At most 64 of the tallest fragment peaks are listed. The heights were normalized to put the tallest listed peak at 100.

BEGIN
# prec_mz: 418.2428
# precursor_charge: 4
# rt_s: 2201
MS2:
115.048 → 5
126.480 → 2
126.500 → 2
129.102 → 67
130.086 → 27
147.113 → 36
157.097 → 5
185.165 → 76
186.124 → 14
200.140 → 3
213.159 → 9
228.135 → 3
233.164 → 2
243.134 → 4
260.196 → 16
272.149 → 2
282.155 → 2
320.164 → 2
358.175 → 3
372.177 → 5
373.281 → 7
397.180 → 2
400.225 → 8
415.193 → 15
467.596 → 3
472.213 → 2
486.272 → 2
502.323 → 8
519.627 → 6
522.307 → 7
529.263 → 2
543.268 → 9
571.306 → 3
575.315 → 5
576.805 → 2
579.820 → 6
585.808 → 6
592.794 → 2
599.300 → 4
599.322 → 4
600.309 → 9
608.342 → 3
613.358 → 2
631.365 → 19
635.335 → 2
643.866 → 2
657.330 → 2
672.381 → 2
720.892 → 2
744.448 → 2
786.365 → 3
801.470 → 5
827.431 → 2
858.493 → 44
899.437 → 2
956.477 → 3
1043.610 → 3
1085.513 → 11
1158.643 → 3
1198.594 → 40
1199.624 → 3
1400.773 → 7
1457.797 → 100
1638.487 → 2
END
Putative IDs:
1. LVGGGKDGKGGLEELLK (prob. 99%)
Modifications: none
Calculated monoisotopic mass: 1668.9410 Da
Precursor mass error: +0.6 ppm
Share of listed intensity explained: 76%
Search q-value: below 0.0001
Source protein: D-3-phosphoglycerate dehydrogenase (SMACR_03452, A0A8S8ZXM4)
Position in protein: 235-251
Organism: Sordaria macrospora
Precursor neutral mass: 1668.942 Da
Assigned peaks:
internal GG	115.048
y1-H2O	129.102
y1-NH3	130.086
y1	147.113
internal VG	157.097
a2	185.165
internal GK	186.124
b2	213.159
internal GGL	228.135
internal LE	243.134
y2	260.196
internal GGKD	358.175
internal LEE	372.177
y3	373.281
y14+++	467.596
y4	502.323
y16+++	519.627
y10++	522.307
y11-NH3++	571.306
y11++	579.820
y5-H2O	613.358
y5	631.365
y12++	643.866
y13++	672.381
y15-NH3++	720.892
y6	744.448
y7	801.470
y8	858.493
y10	1043.610
y11	1158.643
y14	1400.773
y15	1457.797

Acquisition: organism=Sordaria macrospora. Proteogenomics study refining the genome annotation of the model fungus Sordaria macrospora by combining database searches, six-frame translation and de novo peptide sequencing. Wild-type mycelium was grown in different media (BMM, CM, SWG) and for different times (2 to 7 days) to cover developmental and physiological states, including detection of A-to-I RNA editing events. The sample: strain: R19027 (wild type); genotype: wild type; genome: PRJNA391581; material: mycelium; time: 7 days; medium: BMM liquid medium; method: trypsin digestion, pH 8. The protease here was trypsin.